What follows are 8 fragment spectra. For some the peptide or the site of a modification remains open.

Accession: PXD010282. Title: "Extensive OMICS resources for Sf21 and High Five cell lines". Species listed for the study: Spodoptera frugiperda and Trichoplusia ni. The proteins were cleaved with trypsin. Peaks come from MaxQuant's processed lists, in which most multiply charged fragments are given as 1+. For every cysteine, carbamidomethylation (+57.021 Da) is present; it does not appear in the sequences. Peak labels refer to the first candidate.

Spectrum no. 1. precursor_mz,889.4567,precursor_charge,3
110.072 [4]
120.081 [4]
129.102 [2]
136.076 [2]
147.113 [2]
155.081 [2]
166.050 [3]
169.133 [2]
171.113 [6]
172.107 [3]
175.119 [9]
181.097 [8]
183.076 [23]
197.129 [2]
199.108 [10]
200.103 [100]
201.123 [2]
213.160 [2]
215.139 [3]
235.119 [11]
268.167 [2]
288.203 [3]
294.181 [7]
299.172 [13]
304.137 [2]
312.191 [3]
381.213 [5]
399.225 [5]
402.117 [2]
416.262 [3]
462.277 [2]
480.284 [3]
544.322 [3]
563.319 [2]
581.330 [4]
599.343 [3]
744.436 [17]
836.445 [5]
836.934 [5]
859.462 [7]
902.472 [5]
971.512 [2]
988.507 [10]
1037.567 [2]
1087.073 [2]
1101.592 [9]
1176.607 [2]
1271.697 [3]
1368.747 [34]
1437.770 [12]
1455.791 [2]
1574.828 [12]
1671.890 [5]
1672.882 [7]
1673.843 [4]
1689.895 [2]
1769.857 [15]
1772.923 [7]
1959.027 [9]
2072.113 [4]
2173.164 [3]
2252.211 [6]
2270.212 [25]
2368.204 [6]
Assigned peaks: 175.119 is y1, 288.203 is y2, 416.262 is y3, 544.322 is y4, 744.436 is y6, 859.462 is y7, 988.507 is y8, 1101.592 is y9, 1271.697 is y11, 1368.747 is y12, 1769.857 is y15, 2368.204 is y21, 200.103 is b2, 299.172 is b3, 1437.770 is y13-H3PO4, 1574.828 is y14-H3PO4, 1671.890 is y15-H3PO4, 836.445 is y15-H3PO4++, 1772.923 is y16-H3PO4, 1959.027 is y18-H3PO4, 2072.113 is y19-H3PO4, 2173.164 is y20-H3PO4, 2270.212 is y21-H3PO4, 183.076 is b2-NH3, 172.107 is a2, 155.081 is int(PG), 169.133 is int(VP-CO), 171.113 is int(GL), 181.097 is int(PT-H2O), 197.129 is int(VP), 199.108 is int(PT), 201.123 is int(IS), 215.139 is int(TI), 235.119 is int(PH), 268.167 is int(PGL), 294.181 is int(PTI-H2O), 312.191 is int(PTI), 399.225 is int(PTIS), 402.117 is int(PHS(+79.97)), 599.343 is int(PTISVT), 110.072 is Imm-H, 1672.882 is y15-H3PO4 isotope
Top candidate: AQVPTISVTPHS(+79.97)PGLLEDSLQQLR 99%

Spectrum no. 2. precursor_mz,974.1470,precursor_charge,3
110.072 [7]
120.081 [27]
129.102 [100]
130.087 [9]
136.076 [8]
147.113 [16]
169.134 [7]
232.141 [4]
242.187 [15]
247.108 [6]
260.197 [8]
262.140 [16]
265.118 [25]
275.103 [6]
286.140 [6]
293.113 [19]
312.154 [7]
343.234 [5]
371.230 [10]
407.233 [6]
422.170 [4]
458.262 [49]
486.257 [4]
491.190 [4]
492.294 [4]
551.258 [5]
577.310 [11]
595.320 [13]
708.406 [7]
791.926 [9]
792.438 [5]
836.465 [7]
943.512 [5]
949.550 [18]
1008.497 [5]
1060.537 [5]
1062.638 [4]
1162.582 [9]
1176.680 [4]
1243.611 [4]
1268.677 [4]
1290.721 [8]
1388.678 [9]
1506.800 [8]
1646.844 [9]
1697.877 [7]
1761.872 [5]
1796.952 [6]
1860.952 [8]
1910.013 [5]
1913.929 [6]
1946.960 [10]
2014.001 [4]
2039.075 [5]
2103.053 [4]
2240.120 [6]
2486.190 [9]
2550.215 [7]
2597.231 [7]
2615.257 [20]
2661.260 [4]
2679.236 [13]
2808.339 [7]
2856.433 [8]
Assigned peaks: 147.113 is y1, 260.197 is y2, 407.233 is y3, 1646.844 is y14, 1761.872 is y15, 1860.952 is y16, 2103.053 is y18, 2550.215 is y21, 2679.236 is y22, 242.187 is b2, 371.230 is b3, 486.257 is b4, 1913.929 is b16, 2661.260 is b22, 129.102 is y1-H2O, 130.087 is y1-NH3, 943.512 is y8-CH4SO, 1268.677 is y11-CH4SO, 1697.877 is y15-CH4SO, 1796.952 is y16-CH4SO, 2039.075 is y18-CH4SO, 2615.257 is y22-CH4SO, 2597.231 is b22-CH4SO, 343.234 is a3, 458.262 is a4
Top candidate: LKEDNW(+31.99)EIVDASRPIDTIQEEM(+15.99)LK 40%

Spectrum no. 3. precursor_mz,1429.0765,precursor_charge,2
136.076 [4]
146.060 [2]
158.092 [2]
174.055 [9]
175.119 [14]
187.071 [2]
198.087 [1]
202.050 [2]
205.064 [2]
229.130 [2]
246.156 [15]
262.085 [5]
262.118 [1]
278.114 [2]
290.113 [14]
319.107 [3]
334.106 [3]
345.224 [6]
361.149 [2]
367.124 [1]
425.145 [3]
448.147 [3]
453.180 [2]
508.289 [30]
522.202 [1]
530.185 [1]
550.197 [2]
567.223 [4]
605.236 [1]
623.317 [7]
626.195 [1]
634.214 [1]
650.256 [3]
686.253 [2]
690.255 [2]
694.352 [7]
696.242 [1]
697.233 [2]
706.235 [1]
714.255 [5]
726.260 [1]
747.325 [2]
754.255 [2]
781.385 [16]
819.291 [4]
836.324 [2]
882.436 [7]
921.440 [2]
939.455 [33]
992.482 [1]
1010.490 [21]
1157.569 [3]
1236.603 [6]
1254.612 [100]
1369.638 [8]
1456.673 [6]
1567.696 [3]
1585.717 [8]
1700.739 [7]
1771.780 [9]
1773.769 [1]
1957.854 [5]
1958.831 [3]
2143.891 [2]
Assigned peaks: 175.119 is y1, 246.156 is y2, 345.224 is y3, 508.289 is y4, 623.317 is y5, 694.352 is y6, 781.385 is y7, 882.436 is y8, 939.455 is y9, 1010.490 is y10, 1157.569 is y11, 1254.612 is y12, 1369.638 is y13, 1456.673 is y14, 1585.717 is y15, 1700.739 is y16, 1771.780 is y17, 1957.854 is y19, 2143.891 is y21, 290.113 is b2, 453.180 is b3, 567.223 is b4, 714.255 is b5, 158.092 is y1-NH3, 229.130 is y2-NH3, 921.440 is y9-H2O, 992.482 is y10-H2O, 1236.603 is y12-H2O, 1567.696 is y15-H2O, 550.197 is b4-NH3, 650.256 is b5-CH4SO, 696.242 is b5-H2O, 697.233 is b5-NH3, 754.255 is b6-NH3, 836.324 is b7-CH4SO, 262.118 is a2, 187.071 is int(GE), 205.064 is int(M(+15.99)G), 262.085 is int(NM(+15.99)), 278.114 is int(YN), 319.107 is int(NM(+15.99)G), 334.106 is int(M(+15.99)GE), 448.147 is int(NM(+15.99)GE), 136.076 is Imm-Y
Top candidate: AW(+31.99)YNM(+15.99)GEGEADESDPFAGTSADYVAR 85%

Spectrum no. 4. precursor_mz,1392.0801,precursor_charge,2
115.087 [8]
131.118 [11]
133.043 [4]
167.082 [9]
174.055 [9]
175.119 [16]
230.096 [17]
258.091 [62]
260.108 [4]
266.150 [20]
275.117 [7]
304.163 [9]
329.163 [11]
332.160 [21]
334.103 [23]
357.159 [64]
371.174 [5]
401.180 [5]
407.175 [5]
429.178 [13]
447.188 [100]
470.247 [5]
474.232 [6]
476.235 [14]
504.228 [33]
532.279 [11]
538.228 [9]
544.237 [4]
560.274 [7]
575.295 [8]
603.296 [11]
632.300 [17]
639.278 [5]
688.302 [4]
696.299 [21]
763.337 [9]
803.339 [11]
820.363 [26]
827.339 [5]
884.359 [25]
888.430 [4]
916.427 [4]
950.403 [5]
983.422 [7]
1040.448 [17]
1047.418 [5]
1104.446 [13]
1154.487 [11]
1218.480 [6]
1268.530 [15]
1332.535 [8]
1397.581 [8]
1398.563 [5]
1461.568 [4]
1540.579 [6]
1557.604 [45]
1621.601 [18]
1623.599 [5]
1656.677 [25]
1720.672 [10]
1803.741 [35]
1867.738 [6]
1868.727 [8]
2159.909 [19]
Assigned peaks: 175.119 is y1, 304.163 is y2, 538.228 is y4, 639.278 is y5, 696.299 is y6, 827.339 is y7, 884.359 is y8, 1047.418 is y9, 1104.446 is y10, 1218.480 is y11, 1332.535 is y12, 1461.568 is y13, 1621.601 is y14, 1720.672 is y15, 1867.738 is y16, 332.160 is b2, 447.188 is b3, 560.274 is b4, 916.427 is b7, 474.232 is y4-CH4SO, 632.300 is y6-CH4SO, 763.337 is y7-CH4SO, 820.363 is y8-CH4SO, 983.422 is y9-CH4SO, 1040.448 is y10-CH4SO, 1154.487 is y11-CH4SO, 1268.530 is y12-CH4SO, 1397.581 is y13-CH4SO, 1557.604 is y14-CH4SO, 1656.677 is y15-CH4SO, 1803.741 is y16-CH4SO, 429.178 is b3-H2O, 532.279 is a4, 888.430 is a7, 357.159 is int(PCV), 371.174 is int(LPC), 407.175 is int(CVF), 504.228 is int(PCVF), 544.237 is int(W(+31.99)DLP), 603.296 is int(PCVFV), 133.043 is Imm-C(cam), 1868.727 is y16 isotope
Top candidate: LW(+31.99)DLPCVFVCENNGYGMGTSM(+15.99)ER 90%

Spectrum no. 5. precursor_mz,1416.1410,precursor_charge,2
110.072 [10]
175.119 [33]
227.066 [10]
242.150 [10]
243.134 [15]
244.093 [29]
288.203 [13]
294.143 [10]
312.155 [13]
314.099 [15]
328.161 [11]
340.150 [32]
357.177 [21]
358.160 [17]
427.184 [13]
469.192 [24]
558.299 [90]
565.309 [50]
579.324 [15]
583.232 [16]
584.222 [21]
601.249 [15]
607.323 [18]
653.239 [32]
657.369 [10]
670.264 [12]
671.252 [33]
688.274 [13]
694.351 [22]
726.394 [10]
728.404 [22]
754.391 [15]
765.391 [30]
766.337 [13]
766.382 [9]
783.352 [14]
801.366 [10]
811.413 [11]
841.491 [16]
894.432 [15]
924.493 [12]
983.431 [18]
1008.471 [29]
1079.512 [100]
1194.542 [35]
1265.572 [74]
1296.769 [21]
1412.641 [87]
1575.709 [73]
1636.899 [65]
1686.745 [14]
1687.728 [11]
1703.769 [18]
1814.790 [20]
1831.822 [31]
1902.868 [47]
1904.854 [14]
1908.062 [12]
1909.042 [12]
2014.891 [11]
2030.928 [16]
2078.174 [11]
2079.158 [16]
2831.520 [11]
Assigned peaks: 175.119 is y1, 288.203 is y2, 565.309 is y4, 694.351 is y5, 765.391 is y6, 894.432 is y7, 1008.471 is y8, 1079.512 is y9, 1194.542 is y10, 1265.572 is y11, 1412.641 is y12, 1575.709 is y13, 1703.769 is y14, 1831.822 is y15, 1902.868 is y16, 2030.928 is y17, 244.093 is b2, 357.177 is b3, 601.249 is b5, 688.274 is b6, 801.366 is b7, 1686.745 is y14-NH3, 1814.790 is y15-NH3, 227.066 is b2-NH3, 340.150 is b3-NH3, 469.192 is b4-NH3, 583.232 is b5-H2O, 584.222 is b5-NH3, 670.264 is b6-H2O, 671.252 is b6-NH3, 783.352 is b7-H2O, 983.431 is b9-NH3, 242.150 is int(LQ), 243.134 is int(LE), 328.161 is int(QAQ), 358.160 is int(DLE)
Top candidate: QDLEDSLQAQQYFADANEAESW(+3.99)IR 90%

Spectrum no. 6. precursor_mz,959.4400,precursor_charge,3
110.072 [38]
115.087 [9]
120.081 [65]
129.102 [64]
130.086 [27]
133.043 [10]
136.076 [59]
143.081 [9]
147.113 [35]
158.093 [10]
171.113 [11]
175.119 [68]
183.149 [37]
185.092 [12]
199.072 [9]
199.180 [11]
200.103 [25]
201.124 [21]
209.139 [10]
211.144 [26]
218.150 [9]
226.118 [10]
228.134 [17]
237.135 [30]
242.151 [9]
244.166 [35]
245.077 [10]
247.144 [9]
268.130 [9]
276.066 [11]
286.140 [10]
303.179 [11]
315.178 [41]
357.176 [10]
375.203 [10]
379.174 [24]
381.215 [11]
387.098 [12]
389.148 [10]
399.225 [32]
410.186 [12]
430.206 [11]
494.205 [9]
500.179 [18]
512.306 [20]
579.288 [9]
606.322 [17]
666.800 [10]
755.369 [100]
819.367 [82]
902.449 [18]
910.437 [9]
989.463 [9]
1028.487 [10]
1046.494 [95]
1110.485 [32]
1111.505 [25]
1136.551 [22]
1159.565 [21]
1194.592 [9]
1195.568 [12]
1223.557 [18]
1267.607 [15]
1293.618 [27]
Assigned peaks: 175.119 is y1, 379.174 is y3, 494.205 is y4, 819.367 is y7, 410.186 is y7++, 1110.485 is y10, 606.322 is b5, 1223.557 is b10, 1028.487 is b18++, 158.093 is y1-NH3, 315.178 is y3-CH4SO, 430.206 is y4-CH4SO, 755.369 is y7-CH4SO, 989.463 is y9-CH4SO, 1046.494 is y10-CH4SO, 226.118 is b2-NH3, 389.148 is int(ICD), 120.081 is Imm-F, 133.043 is Imm-C(cam), 136.076 is Imm-Y
Top candidate: KNSYICDIDNDEALLGSFPIDDGM(+15.99)R picked at isotope +2 85%

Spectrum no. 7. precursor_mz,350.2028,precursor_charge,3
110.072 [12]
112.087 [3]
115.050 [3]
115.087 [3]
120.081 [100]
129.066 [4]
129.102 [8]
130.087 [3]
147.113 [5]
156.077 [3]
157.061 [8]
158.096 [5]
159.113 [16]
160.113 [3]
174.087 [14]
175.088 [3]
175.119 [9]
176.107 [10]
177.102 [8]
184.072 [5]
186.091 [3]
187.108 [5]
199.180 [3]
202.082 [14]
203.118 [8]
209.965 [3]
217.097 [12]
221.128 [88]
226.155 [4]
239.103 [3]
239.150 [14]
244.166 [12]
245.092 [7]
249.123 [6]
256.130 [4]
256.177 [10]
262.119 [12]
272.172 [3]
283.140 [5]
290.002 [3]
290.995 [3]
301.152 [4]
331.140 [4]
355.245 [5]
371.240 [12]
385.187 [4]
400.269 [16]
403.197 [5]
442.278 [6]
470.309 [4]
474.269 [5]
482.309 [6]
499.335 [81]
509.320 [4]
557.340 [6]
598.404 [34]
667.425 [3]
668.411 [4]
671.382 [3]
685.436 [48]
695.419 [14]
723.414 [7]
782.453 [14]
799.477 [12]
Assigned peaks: 147.113 is y1, 244.166 is y2, 400.269 is y3, 499.335 is y4, 598.404 is y5, 685.436 is y6, 799.477 is y7, 249.123 is b2, 129.102 is y1-H2O, 130.087 is y1-NH3, 226.155 is y2-H2O, 482.309 is y4-NH3, 667.425 is y6-H2O, 668.411 is y6-NH3, 782.453 is y7-NH3, 221.128 is a2, 159.113 is int(SV-CO), 174.087 is int(NS-CO), 184.072 is int(NS-H2O), 187.108 is int(SV), 202.082 is int(NS), 256.177 is int(VR), 262.119 is int(FN), 283.140 is int(NSV-H2O), 301.152 is int(NSV), 355.245 is int(VVR), 442.278 is int(SVVR), 112.087 is Imm-R-NH3, 120.081 is Imm-F
Top candidate: TFNSVVRPK picked at isotope +1 99%

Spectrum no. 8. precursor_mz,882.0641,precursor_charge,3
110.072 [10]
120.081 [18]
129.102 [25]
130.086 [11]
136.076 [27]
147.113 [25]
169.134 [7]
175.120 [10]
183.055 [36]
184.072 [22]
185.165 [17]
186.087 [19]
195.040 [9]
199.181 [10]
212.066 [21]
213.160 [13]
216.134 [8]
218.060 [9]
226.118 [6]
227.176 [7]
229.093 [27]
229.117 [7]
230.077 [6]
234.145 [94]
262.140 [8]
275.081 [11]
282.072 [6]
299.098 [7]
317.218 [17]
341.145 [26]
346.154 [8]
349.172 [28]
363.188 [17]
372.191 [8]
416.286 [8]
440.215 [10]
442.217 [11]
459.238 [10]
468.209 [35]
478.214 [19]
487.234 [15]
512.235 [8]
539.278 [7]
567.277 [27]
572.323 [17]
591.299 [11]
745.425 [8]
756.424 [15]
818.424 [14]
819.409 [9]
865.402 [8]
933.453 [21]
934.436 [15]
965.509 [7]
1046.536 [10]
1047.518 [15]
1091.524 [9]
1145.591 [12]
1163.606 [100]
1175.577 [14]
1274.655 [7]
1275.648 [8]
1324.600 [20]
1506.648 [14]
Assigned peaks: 147.113 is y1, 262.140 is y2, 363.188 is y3, 478.214 is y4, 591.299 is y5, 818.424 is y7, 933.453 is y8, 1046.536 is y9, 1175.577 is y10, 1274.655 is y11, 229.093 is b2, 129.102 is y1-H2O, 130.086 is y1-NH3, 212.066 is b2-NH3, 299.098 is b3-NH3, 110.072 is Imm-H, 1275.648 is y11 isotope
Top candidate: NNSGNDGAAM(+15.99)HDAVVELN(+0.98)NLLDTDK 55%; NNSGNDGAAM(+15.99)HDAVVELNN(+0.98)LLDTDK 35%